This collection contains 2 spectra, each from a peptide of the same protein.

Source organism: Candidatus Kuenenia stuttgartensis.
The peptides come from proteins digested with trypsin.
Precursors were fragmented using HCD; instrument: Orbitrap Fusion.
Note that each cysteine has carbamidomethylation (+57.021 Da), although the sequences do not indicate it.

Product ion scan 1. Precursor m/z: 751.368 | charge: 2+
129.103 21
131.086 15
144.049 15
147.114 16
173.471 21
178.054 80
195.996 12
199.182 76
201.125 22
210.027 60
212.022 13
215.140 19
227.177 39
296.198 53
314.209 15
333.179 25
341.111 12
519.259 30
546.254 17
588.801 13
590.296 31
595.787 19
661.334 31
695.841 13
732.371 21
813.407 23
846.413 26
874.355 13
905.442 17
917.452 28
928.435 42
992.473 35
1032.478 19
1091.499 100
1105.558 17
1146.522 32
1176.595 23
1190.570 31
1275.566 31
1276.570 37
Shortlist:
- ILENDANAAAWGEK | very high, 99%
Labelled peaks:
- 147.114: y1
- 333.179: y3
- 519.259: y4
- 590.296: y5
- 661.334: y6
- 732.371: y7
- 846.413: y8
- 917.452: y9
- 1032.478: y10
- 1146.522: y11
- 1275.566: y12
- 227.177: b2
- 129.103: y1-18
- 199.182: a2
- 1276.570: y12 iso1

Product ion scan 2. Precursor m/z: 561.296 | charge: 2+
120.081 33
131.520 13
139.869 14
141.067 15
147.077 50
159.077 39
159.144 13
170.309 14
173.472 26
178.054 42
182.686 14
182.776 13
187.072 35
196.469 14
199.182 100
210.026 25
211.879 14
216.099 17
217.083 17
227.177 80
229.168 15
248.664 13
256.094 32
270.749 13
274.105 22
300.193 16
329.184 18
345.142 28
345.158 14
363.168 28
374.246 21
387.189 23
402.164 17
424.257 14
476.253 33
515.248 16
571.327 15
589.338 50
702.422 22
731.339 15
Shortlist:
- ILFSQLGTDAG | very high, 99%
Labelled peaks:
- 147.077: y2
- 227.177: b2
- 374.246: b3
- 589.338: b5
- 702.422: b6
- 345.142: y4-18
- 402.164: y5-18
- 515.248: y6-18
- 571.327: b5-18
- 199.182: a2
- 141.067: int. GT-18
- 159.077: int. GT
- 187.072: int. DA
- 216.099: int. SQ
- 217.083: int. TD
- 256.094: int. GTD-18
- 274.105: int. GTD
- 329.184: int. SQL
- 345.158: int. FSQ-18
- 363.168: int. FSQ
- 387.189: int. LGTD
- 476.253: int. LFSQ
- 120.081: imm F

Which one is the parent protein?
Glucokinase (GLK, Q1Q3C7, Kuenenia stuttgartiensis).

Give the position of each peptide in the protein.
ILENDANAAAWGEK (113-126), ILFSQLGTDAG (296-306).

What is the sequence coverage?
8% coverage, from 25 of 322 residues.